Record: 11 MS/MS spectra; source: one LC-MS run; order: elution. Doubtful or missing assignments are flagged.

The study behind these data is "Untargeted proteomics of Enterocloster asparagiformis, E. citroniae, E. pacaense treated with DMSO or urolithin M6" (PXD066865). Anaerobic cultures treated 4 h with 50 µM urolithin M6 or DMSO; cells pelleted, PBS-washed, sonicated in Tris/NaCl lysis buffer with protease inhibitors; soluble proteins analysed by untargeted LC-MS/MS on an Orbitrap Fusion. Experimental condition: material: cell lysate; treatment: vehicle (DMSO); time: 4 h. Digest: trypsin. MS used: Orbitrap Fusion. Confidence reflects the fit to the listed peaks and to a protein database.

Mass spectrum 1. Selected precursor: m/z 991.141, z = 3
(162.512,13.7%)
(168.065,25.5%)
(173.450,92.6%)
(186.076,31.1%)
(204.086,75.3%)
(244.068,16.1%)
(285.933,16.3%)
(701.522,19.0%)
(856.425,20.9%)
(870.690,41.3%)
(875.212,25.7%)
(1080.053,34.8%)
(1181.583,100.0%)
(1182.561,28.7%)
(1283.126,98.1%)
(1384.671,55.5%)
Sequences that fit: no reliable match
Precursor neutral mass: 2970.401 Da

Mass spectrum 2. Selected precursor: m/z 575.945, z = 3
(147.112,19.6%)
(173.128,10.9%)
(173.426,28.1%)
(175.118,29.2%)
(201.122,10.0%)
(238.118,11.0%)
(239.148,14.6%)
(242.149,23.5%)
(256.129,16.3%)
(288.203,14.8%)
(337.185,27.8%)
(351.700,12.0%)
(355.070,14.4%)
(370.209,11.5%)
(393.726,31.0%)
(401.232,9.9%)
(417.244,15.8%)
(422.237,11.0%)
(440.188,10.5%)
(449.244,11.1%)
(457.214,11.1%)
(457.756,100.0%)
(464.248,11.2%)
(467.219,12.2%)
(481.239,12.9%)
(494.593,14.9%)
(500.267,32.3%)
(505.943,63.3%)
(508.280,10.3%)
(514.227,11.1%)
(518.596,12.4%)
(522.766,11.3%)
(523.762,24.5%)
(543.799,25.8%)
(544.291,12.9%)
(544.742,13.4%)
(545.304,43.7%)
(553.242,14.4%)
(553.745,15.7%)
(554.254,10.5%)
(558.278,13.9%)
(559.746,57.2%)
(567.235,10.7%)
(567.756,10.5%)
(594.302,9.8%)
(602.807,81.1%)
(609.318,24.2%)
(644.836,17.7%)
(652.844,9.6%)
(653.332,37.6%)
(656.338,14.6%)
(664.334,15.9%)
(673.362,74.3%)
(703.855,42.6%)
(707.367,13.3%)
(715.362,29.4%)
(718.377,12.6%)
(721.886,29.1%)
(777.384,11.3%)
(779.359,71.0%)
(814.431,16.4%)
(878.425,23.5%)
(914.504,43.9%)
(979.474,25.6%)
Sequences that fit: {"GDFTTPGKESPYRDR": "high"}
Calculated monoisotopic mass: 1724.8118 Da; Share of listed intensity explained: 15%; Precursor neutral mass: 1724.813 Da
Matched peaks:
mz,ion
175.118,y1
467.219,b9^2
518.596,y13^3
602.807,y10^2
653.332,y11^2
703.855,y12^2
777.384,y13^2

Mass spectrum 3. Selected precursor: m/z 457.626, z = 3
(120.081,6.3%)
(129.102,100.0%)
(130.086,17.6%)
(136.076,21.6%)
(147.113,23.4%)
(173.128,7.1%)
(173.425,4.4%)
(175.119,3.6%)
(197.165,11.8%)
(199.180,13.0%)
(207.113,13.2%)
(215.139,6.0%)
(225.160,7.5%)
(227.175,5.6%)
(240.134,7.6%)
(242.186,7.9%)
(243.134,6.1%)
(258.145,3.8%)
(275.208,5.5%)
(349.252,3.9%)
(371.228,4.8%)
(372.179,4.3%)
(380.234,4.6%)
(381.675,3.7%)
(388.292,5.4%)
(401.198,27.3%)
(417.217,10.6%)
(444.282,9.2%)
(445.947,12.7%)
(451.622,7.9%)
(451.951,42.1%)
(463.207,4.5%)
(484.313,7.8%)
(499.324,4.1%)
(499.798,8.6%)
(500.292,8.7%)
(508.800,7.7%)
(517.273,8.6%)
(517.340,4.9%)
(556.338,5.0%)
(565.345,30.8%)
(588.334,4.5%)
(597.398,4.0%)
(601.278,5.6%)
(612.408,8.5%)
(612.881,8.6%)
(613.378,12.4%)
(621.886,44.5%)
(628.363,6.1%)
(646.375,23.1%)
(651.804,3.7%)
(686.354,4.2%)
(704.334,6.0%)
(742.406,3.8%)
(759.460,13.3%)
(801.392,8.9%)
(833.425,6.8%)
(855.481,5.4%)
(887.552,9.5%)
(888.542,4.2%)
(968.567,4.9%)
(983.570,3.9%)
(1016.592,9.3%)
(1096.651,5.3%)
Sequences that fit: {"ELLGEKSIKIIK": "very low"}
Precursor neutral mass: 1369.856 Da
Matched peaks:
mz,ion
129.102,y1-H2O
130.086,y1-NH3
147.113,y1
215.139,a2
242.186,y2-H2O
243.134,b2
451.622,prec-H2O^3
451.951,prec-NH3^3
499.324,y9-H2O^2
499.798,b9^2
556.338,b10^2
612.408,y11-H2O^2
612.881,b11^2
613.378,b11^2 13C

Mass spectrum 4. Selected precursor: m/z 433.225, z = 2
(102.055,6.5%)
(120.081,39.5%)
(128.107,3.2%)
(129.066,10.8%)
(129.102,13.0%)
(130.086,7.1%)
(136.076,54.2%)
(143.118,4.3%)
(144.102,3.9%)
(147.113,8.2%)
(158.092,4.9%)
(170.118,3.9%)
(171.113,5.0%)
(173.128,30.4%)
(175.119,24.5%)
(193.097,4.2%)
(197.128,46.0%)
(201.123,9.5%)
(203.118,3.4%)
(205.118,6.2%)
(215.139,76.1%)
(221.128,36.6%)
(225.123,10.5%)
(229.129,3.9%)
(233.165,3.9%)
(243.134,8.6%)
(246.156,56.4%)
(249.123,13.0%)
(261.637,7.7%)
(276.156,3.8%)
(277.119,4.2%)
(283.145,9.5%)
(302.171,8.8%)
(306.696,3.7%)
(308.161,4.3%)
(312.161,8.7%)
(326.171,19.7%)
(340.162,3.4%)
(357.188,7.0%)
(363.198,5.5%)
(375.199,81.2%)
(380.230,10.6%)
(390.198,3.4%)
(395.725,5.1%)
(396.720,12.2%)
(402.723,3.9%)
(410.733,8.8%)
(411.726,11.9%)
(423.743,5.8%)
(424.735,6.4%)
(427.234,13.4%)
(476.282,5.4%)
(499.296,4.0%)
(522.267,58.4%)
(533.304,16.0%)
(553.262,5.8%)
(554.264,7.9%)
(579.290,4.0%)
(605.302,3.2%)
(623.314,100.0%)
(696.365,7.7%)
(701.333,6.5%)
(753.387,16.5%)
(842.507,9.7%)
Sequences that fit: {"EITFEAR": "high"}
Calculated monoisotopic mass: 864.4341 Da; Share of listed intensity explained: 58%; Precursor neutral mass: 864.435 Da
Matched peaks:
mz,ion
102.055,a1
120.081,imm. F
158.092,y1-NH3
175.119,y1
215.139,a2
221.128,int. TF-CO
225.123,b2-H2O
229.129,y2-NH3
243.134,b2
246.156,y2
249.123,int. TF
261.637,y4^2
277.119,int. FE
312.161,y5^2
326.171,b3-H2O
357.188,y3-H2O
375.199,y3
522.267,y4
605.302,y5-H2O
623.314,y5

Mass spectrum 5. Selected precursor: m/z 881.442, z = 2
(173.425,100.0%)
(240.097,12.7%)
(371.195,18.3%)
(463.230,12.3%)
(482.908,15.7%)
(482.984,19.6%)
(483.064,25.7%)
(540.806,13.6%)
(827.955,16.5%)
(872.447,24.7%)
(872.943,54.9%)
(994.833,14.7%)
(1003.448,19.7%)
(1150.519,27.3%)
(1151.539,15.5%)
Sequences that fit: {"EQLLKFDEVNNEQR": "low"}
Precursor neutral mass: 1760.869 Da
Matched peaks:
mz,ion
240.097,b2-H2O
371.195,b3
872.447,prec-H2O^2
872.943,prec-NH3^2
1003.448,y8
1150.519,y9

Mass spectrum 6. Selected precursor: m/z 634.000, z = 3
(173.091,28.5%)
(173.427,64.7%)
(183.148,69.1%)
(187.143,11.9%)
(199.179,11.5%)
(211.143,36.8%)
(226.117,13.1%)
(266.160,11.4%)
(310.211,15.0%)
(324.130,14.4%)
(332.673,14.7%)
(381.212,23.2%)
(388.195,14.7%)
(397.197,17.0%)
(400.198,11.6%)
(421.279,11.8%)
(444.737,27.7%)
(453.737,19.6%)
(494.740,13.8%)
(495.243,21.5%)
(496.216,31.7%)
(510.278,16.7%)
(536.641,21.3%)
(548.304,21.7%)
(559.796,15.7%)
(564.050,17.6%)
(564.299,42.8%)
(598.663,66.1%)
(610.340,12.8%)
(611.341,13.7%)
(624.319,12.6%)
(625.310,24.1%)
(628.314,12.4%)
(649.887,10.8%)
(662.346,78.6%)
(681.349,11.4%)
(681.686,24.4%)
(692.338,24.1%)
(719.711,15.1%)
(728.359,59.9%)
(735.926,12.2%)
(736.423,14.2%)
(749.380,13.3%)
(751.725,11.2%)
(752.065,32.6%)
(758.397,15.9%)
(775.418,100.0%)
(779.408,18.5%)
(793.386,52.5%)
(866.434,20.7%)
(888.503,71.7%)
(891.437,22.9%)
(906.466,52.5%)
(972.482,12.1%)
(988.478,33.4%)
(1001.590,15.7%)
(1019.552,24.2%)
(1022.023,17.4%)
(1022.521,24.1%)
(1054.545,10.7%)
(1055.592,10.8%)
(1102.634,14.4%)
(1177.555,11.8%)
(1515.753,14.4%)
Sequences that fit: not identified
Precursor neutral mass: 1898.978 Da

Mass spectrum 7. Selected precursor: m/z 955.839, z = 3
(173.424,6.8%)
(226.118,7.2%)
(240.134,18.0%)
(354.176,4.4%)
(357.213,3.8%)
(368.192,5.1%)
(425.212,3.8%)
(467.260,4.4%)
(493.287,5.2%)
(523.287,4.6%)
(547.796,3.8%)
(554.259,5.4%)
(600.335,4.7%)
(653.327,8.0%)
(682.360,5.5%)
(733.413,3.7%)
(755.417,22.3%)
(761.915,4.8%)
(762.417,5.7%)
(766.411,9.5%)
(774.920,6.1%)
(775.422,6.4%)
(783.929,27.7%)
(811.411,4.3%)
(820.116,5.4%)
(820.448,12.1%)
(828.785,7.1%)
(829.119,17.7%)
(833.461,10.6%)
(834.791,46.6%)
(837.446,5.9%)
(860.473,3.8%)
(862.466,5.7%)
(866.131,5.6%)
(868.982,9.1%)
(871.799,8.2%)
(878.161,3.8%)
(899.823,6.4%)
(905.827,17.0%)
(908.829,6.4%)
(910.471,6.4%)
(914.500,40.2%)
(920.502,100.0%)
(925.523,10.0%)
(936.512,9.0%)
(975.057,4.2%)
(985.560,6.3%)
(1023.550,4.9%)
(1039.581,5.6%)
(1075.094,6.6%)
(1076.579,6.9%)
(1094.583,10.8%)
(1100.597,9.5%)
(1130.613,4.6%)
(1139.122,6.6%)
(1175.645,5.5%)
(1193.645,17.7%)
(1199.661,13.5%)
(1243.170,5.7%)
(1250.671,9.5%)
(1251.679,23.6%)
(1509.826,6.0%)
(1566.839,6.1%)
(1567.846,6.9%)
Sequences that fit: unknown
Precursor neutral mass: 2864.495 Da

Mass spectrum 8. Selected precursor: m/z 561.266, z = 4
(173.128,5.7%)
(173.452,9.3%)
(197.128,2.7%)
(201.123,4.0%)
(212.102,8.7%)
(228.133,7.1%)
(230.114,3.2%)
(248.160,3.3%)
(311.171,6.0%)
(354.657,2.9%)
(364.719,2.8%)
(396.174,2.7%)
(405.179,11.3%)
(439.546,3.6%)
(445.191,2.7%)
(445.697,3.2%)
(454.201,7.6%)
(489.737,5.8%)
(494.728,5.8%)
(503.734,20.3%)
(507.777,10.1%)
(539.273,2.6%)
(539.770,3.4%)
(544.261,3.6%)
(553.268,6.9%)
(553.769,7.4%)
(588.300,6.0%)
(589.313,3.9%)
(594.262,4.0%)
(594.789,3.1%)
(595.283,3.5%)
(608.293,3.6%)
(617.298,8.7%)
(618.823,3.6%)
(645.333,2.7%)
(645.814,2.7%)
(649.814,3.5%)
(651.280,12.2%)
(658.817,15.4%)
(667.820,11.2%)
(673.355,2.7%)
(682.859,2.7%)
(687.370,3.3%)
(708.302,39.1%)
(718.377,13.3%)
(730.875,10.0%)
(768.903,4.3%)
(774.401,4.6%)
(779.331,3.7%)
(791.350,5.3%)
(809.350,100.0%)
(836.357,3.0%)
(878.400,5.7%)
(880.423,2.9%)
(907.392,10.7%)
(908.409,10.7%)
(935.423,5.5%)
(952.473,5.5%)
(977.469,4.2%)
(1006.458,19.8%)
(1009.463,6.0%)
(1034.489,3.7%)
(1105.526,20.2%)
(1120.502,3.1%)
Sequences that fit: unassigned
Precursor neutral mass: 2241.035 Da

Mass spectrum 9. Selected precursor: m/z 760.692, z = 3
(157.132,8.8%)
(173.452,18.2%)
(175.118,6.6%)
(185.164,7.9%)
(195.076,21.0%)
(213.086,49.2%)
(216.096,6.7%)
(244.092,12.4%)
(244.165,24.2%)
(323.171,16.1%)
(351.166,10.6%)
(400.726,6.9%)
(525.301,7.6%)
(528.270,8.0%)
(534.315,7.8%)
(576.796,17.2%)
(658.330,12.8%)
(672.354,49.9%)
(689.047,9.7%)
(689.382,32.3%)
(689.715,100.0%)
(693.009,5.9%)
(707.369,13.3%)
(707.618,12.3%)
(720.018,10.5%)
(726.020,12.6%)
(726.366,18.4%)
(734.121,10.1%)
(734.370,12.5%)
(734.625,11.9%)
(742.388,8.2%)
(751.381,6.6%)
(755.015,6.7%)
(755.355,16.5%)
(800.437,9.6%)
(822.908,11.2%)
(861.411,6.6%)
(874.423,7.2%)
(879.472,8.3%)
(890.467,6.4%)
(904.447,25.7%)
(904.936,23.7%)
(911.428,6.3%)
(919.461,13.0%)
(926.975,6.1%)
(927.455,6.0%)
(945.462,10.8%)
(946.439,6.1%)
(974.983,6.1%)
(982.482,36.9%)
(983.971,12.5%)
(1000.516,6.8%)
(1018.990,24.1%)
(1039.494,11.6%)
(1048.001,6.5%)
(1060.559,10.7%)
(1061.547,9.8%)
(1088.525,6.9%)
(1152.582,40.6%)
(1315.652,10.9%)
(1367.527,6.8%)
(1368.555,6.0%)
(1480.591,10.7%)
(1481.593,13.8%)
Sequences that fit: {"NEFEYRGC[+58.0055]YFLKPGEIEK": "low"}
Precursor neutral mass: 2279.054 Da
Matched peaks:
mz,ion
216.096,a2
244.092,b2
400.726,y7^2
672.354,y6
755.015,prec-NH3^3
755.355,prec-NH3^3 13C
800.437,y7
945.462,y15^2
1018.990,y16^2
1367.527,b10
1480.591,b11
1481.593,b11 13C

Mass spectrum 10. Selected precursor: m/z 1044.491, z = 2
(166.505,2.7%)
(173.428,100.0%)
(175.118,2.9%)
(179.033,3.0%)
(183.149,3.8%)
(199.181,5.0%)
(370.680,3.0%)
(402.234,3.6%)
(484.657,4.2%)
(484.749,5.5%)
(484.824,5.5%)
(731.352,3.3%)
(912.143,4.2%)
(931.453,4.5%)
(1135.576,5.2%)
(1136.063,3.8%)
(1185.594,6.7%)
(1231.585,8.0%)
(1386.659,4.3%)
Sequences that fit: not identified
Precursor neutral mass: 2086.967 Da

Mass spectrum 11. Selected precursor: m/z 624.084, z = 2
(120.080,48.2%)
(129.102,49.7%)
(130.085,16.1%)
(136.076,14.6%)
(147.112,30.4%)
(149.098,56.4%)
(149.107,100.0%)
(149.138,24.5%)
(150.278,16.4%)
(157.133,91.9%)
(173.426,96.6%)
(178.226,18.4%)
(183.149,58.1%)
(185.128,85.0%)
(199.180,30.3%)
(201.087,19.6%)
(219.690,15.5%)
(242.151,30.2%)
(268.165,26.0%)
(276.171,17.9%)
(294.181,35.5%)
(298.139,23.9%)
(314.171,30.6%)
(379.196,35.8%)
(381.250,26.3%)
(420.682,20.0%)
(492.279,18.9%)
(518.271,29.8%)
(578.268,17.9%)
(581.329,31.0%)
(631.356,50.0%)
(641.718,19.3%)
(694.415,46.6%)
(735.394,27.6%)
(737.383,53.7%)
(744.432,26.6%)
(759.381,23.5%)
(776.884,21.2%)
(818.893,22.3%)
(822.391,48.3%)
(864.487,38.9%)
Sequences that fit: no confident match
Precursor neutral mass: 1246.153 Da